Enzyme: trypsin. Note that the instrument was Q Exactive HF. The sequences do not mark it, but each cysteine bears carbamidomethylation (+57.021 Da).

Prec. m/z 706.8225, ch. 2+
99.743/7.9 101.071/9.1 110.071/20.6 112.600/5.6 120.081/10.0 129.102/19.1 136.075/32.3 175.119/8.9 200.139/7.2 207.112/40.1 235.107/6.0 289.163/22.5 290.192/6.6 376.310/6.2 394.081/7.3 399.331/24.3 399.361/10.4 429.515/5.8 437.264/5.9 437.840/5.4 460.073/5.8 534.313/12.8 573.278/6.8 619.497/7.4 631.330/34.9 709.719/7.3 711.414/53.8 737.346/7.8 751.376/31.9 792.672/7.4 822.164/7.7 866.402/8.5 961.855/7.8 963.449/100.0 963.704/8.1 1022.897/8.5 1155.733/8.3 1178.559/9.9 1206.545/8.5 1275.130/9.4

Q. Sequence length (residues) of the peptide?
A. Peptide length = 12 residues.

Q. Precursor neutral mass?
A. The calculation (m/z − 1.00728) × 2 returns 1411.630 Da.

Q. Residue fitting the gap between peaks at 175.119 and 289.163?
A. The interval measures 114.044 and matches asparagine (N), residue mass 114.043.

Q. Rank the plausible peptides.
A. AYSQPDSLFDNR - 99%

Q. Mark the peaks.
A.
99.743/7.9 [?] 101.071/9.1 [Q immonium] 110.071/20.6 [?] 112.600/5.6 [?] 120.081/10.0 [F immonium] 129.102/19.1 [?] 136.075/32.3 [Y immonium] 175.119/8.9 [y1] 200.139/7.2 [?] 207.112/40.1 [a2] 235.107/6.0 [b2] 289.163/22.5 [y2] 290.192/6.6 [?] 376.310/6.2 [?] 394.081/7.3 [?] 399.331/24.3 [?] 399.361/10.4 [?] 429.515/5.8 [?] 437.264/5.9 [?] 437.840/5.4 [?] 460.073/5.8 [?] 534.313/12.8 [?] 573.278/6.8 [?] 619.497/7.4 [?] 631.330/34.9 [?] 709.719/7.3 [?] 711.414/53.8 [?] 737.346/7.8 [?] 751.376/31.9 [y6] 792.672/7.4 [?] 822.164/7.7 [?] 866.402/8.5 [y7] 961.855/7.8 [?] 963.449/100.0 [y8] 963.704/8.1 [?] 1022.897/8.5 [?] 1155.733/8.3 [?] 1178.559/9.9 [y10] 1206.545/8.5 [?] 1275.130/9.4 [?]

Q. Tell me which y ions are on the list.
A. y1, y2, y6, y7, y8 and y10.

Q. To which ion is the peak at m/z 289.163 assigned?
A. m/z 289.163 corresponds to y2, i.e. the last 2 residues (NR), charge 1+.